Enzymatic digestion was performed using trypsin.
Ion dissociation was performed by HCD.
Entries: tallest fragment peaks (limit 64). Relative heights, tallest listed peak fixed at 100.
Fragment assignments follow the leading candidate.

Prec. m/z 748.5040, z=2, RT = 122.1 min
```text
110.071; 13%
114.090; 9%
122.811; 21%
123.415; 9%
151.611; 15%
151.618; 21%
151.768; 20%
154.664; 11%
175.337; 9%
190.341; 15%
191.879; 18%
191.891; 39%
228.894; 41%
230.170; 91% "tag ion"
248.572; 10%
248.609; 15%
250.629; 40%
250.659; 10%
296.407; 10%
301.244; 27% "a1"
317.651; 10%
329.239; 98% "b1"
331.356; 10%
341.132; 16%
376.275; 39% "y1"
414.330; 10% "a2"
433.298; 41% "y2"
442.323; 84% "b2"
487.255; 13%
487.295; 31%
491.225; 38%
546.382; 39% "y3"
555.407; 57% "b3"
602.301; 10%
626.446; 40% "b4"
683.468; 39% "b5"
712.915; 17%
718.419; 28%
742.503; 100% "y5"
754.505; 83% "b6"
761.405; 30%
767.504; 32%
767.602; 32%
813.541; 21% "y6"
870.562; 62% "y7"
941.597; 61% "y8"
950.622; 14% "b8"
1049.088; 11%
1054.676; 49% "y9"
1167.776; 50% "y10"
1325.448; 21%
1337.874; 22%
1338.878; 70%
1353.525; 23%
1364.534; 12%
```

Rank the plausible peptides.
(tmt)-VIIAGAPVIGK(tmt) [confident, 99%]

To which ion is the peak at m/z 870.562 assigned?
m/z 870.562 represents y7, namely the last 7 residues (GAPVIGK), charge 1+.

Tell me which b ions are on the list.
b1, b2, b3, b4, b5, b6 and b8.

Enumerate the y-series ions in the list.
y1, y2, y3, y5, y6, y7, y8, y9 and y10.

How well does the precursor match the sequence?
Referenced to the computed m/z of 748.5024, the error is +2.1 ppm.